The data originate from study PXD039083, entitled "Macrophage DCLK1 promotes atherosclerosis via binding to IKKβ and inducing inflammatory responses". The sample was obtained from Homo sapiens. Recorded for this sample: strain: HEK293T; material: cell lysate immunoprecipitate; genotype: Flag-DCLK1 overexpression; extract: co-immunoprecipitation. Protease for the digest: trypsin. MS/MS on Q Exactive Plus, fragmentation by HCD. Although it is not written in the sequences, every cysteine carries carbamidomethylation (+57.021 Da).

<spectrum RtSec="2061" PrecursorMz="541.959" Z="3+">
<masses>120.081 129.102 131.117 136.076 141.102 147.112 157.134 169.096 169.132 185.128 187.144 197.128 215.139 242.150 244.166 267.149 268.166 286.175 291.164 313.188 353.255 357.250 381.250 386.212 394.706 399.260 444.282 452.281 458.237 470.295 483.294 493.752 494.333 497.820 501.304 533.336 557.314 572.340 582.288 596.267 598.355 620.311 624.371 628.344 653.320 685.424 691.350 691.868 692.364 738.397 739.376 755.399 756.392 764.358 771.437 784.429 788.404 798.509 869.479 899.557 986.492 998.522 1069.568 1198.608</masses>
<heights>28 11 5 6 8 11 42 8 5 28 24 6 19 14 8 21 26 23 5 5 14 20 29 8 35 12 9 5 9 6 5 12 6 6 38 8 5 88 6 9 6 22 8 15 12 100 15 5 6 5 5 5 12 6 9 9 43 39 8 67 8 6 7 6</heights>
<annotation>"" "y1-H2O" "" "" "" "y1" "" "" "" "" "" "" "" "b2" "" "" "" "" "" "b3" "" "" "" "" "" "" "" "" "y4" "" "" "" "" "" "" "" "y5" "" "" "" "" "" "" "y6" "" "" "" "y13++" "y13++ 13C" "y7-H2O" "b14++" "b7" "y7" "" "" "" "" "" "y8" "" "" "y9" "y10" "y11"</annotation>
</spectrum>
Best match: IQALEAELQAVSHSK (prob. 0.90)
Modifications: none
Elemental formula: C70H118N20O24
Backbone bonds with an ion: 11 of 14
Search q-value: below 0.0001
Protein match: Golgin subfamily A member 3 (GOLGA3, Q08378)
Protein's organism: Homo sapiens
Precursor neutral mass: 1622.855 Da
Stretches of unproven order: I1-Q2, S12-S14